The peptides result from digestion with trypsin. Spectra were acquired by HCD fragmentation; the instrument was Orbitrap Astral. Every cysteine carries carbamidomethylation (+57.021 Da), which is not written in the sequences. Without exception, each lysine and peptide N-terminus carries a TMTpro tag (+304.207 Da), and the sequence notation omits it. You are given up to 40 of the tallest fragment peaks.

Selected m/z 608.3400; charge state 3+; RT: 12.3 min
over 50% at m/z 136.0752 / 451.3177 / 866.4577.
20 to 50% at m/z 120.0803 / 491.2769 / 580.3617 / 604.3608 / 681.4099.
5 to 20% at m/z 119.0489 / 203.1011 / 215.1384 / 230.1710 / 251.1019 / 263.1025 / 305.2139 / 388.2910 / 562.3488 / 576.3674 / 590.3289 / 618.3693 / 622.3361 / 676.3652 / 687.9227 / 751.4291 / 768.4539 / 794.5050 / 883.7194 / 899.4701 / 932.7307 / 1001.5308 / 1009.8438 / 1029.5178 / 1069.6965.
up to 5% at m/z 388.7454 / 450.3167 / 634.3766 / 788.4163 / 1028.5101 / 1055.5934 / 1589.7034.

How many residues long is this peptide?
10 residues in total.

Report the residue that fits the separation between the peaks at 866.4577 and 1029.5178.
The gap amounts to 163.0601; the matching residue is tyrosine (Y) at residue mass 163.0633.

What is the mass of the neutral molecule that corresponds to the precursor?
1821.998 Da; that is (m/z − 1.00728) times 3.

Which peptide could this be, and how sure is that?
{"GELFDYLTEK": "99%"}

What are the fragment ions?
120.0803 is Imm-F; 136.0752 is Imm-Y; 215.1384 is int(LT); 263.1025 is int(FD); 305.2139 is cleaved tag; 388.7454 is y4-H2O(2+); 451.3177 is y1; 491.2769 is b2; 562.3488 is y2-H2O; 576.3674 is a3; 580.3617 is y2; 604.3608 is b3; 681.4099 is y3; 751.4291 is b4; 866.4577 is b5; 1001.5308 is a6; 1029.5178 is b6

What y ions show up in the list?
y1, y2 and y3.